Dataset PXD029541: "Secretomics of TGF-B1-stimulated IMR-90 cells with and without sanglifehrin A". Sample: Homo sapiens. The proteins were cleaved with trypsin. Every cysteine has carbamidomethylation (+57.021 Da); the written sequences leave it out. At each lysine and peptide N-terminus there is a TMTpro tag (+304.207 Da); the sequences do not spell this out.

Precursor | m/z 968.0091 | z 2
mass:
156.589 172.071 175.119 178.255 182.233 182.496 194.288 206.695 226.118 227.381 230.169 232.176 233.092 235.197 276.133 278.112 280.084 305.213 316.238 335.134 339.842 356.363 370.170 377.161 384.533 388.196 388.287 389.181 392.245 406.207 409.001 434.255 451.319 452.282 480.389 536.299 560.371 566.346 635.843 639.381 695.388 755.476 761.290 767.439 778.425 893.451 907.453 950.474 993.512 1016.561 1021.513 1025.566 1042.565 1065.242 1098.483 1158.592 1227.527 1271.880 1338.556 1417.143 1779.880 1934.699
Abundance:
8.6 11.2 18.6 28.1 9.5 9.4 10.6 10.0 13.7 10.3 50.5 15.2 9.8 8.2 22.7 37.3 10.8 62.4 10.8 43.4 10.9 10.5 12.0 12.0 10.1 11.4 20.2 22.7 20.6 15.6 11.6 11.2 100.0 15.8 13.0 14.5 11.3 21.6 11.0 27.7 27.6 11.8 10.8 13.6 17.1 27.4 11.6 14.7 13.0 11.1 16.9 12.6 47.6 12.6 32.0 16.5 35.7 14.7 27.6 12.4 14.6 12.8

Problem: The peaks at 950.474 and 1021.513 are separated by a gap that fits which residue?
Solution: Peak-to-peak difference 71.039; matches alanine (A), residue mass 71.037.

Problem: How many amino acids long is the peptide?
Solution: The peptide is 13 residues long.

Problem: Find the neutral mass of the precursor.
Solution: 1934.004 Da, the result of (m/z minus 1.00728) times 2.

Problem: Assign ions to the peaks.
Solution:
276.133 → internal-GAF
305.213 → cleaved tag
392.245 → b1
451.319 → y1
536.299 → b3
639.381 → y3
767.439 → y4
778.425 → b5
893.451 → b6
950.474 → b7
993.512 → a8
1021.513 → b8
1042.565 → y7

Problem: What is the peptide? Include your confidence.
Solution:
  SSGIEN(+0.98)GAFQGMK: near certain, 99%

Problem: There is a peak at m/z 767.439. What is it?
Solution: m/z 767.439 is y4: the last 4 residues (QGMK), charge 1+.